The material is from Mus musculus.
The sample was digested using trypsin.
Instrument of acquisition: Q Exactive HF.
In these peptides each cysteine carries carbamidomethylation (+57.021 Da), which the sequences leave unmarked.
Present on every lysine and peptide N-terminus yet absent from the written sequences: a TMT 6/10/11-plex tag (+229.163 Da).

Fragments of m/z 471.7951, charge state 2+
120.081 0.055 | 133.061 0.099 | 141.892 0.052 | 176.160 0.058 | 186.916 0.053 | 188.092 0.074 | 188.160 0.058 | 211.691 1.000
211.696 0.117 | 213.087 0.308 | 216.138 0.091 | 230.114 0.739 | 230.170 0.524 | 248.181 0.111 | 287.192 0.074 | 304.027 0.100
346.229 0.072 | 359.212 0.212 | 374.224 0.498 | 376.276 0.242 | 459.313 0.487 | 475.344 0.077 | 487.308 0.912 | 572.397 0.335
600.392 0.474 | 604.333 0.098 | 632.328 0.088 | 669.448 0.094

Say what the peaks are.
y1+ at 133.061 | y2-NH3+ at 213.087 | y2+ at 230.114 | whole tag at 230.170 | b1+ at 287.192 | a2+ at 346.229 | b2+ at 374.224 | a3+ at 459.313 | b3+ at 487.308 | a4+ at 572.397 | b4+ at 600.392

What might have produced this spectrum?
1. GSILIPN | 0.99

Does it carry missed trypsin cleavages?
Missed sites: 0.